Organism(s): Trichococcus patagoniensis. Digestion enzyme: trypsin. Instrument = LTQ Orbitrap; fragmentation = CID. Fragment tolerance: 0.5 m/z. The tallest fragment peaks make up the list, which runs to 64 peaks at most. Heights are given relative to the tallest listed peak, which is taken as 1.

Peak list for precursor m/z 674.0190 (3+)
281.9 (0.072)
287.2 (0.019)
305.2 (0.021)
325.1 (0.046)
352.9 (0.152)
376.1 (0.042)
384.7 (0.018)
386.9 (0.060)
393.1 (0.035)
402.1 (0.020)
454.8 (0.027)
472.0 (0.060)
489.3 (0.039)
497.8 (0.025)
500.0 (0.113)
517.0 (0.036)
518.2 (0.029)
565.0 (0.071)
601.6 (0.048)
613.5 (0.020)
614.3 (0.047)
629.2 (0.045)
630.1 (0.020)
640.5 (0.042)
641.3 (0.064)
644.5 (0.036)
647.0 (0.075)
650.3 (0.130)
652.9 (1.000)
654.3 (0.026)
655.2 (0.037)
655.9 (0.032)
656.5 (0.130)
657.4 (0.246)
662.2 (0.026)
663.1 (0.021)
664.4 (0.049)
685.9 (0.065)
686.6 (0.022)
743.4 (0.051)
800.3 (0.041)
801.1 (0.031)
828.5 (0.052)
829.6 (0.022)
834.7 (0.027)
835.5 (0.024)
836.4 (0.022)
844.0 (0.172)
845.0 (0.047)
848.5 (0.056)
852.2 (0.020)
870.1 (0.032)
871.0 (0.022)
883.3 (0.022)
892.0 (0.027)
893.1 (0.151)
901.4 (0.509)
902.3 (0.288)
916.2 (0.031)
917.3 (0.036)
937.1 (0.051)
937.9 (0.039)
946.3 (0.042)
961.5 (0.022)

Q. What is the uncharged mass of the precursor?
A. M = (m/z − 1.00728) × 3 = 2019.035 Da.

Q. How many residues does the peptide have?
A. The peptide is 18 residues long.

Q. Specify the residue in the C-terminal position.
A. K, that is, lysine.

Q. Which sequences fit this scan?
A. AM[+15.9949]DSNDLEKERGITILAK
Match confidence: 99%
Alternative assignments: nothing close

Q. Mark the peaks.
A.
- 844.0: y15++
- 901.4: y16++
- 650.3: b6
- 652.9: b11++
- 893.1: b16-H2O++ or y16-NH3++

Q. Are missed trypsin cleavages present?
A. 2 in total, after K9 and R11.